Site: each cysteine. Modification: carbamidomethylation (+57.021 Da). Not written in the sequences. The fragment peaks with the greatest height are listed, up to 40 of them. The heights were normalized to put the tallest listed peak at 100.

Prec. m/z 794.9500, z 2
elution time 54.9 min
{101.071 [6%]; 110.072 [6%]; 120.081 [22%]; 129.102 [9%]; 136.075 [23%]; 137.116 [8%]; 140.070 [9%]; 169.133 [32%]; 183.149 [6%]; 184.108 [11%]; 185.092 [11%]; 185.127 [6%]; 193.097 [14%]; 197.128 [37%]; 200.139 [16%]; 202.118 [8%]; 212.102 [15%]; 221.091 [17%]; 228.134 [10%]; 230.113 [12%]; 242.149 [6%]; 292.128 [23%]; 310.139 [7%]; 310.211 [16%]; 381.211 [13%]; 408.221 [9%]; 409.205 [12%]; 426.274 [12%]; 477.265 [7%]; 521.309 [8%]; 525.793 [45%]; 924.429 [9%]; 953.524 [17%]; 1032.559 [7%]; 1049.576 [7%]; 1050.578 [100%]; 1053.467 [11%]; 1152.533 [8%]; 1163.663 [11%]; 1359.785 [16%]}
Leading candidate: QTPVLPPTITDQIR[Label:13C(6)15N(4)]
Assignment confidence: very likely
Modified residues: a heavy SILAC label on R14; Precursor error: -0.3 ppm; Explained intensity: 61%; Organism: Homo sapiens; Neutral mass: 1587.885 Da
Fragment assignments: {"101.07": "a(1)", "169.13": "internal PV-CO", "185.13": "y(1)", "197.13": "internal PV", "202.12": "a(2)", "212.10": "b(2)-H2O", "230.11": "b(2)", "242.15": "internal QI", "310.14": "b(3)-NH3", "310.21": "internal PVL", "408.22": "b(4)-H2O", "409.21": "b(4)-NH3", "477.27": "y(8)++", "521.31": "b(5)-H2O", "525.79": "y(9)++", "953.52": "y(8)", "1032.56": "y(9)-H2O", "1050.58": "y(9)", "1163.66": "y(10)", "1359.79": "y(12)"}

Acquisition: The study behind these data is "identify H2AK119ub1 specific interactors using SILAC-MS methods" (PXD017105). Sample from Homo sapiens. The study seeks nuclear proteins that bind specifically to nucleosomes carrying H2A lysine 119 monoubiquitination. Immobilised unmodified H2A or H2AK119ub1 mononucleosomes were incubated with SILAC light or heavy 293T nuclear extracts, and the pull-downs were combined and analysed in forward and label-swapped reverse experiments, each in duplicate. The sample: strain: HEK293T; material: nuclear extract pull-down; extract: mononucleosome pull-down, in-gel digest; bait: H2AK119ub1 mononucleosome and unmodified H2A mononucleosome mixed. The protease here was trypsin. Spectra from Q Exactive, fragmentation method HCD.